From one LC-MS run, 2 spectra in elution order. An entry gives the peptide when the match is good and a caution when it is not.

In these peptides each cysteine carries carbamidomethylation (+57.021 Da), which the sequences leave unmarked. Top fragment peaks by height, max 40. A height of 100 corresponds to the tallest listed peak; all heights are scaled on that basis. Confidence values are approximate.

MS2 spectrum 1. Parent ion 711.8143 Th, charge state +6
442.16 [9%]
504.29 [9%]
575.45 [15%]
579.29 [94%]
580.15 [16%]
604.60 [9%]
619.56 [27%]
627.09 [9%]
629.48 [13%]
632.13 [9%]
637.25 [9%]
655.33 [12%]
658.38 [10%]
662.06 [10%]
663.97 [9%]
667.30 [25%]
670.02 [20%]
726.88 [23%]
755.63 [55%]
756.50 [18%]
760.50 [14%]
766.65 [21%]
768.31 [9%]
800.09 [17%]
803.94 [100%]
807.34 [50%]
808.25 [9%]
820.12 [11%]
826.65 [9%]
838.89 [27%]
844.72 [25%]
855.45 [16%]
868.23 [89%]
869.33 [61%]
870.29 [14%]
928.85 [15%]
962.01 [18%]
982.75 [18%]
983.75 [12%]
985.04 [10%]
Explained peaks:
- y12++, 755.63
- y14++ +PQ, 868.23
- y23+++, 962.01
- b5+, 504.29
- b8-H2O+, 807.34
- b8-H2O+ iso1, 808.25
Suggested sequence: FSPATHPSEGLEENYCRNPDNDPQGPWCYTTDPEKR with an M+1 precursor
Posterior probability: 55%
Runners-up: something else 45%

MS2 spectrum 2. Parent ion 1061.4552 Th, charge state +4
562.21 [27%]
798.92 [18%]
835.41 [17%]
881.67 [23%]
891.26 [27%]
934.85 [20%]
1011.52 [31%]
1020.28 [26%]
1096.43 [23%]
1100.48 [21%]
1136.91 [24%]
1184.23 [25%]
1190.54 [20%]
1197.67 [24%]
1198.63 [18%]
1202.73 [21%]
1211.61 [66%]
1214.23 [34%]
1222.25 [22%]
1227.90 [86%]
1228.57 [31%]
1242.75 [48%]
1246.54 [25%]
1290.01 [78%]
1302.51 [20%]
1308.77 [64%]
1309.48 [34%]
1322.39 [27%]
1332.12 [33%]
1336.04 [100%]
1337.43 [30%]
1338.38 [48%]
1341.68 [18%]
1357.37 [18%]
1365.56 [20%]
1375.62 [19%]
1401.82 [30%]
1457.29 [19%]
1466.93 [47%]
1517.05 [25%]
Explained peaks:
- y6+, 562.21
- y8+ +CL, 835.41
- y10+ +CT, 1096.43
- y11+ +D, 1211.61
- y33+++, 1228.57
- b13+, 1365.56
- b18++, 1020.28
- b21++ +PYQ, 1214.23
- b22++ +G, 1242.75
- b23++ +W, 1336.04
- b24+++ +M, 934.85
- b25++ +M, 1466.93
- b29+++, 1136.91
- b31+++ +CL, 1227.90
- b33+++ +GE, 1290.01
- b12+ or b34+++, 1308.77
Suggested sequence: CFDHAAGTSYVVGETWEKPYQGWMMVDCTCLGEGSGR with an M+1 precursor
Posterior probability: 90%
Backbone bonds with an ion: 13 of 36; Protein's organism: Homo sapiens

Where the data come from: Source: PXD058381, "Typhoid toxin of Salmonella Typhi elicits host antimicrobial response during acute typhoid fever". The sample was obtained from Homo sapiens. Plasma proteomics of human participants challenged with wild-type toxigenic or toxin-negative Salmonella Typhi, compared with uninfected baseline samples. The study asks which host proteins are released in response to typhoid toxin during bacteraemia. enzyme=trypsin. Spectra were recorded on LTQ Orbitrap Elite using CID fragmentation. Fragment m/z values are accurate only to about 0.5.